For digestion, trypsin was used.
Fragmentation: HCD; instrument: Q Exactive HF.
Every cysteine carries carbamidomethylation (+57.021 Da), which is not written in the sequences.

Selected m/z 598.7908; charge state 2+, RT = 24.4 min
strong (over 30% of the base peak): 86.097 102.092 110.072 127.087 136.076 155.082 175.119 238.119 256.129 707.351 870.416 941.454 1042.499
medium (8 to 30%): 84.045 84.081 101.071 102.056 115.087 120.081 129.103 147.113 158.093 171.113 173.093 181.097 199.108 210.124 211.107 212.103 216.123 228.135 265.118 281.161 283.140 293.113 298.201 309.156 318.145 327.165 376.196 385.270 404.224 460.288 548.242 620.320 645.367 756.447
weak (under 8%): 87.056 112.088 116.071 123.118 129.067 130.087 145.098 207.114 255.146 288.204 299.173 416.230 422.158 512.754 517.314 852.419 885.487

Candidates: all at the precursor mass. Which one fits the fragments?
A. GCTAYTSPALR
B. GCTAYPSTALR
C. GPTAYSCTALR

Answer: C

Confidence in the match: 0.99
Ions assigned:
| m/z | ion |
|---|---|
| 175.119 | y1 |
| 288.204 | y2 |
| 460.288 | y4 |
| 620.320 | y5 |
| 707.351 | y6 |
| 870.416 | y7 |
| 941.454 | y8 |
| 1042.499 | y9 |
| 155.082 | b2 |
| 256.129 | b3 |
| 327.165 | b4 |
| 158.093 | y1-NH3 |
| 238.119 | b3-H2O |
| 309.156 | b4-H2O |
| 127.087 | a2 |
| 228.135 | a3 |
| 299.173 | a4 |
| 145.098 | internal-TA-CO |
| 171.113 | internal-PT-CO |
| 173.093 | internal-TA |
| 181.097 | internal-PT-H2O |
| 199.108 | internal-PT |
| 86.097 | L/I immonium |
| 112.088 | R-NH3 immonium |
| 136.076 | Y immonium |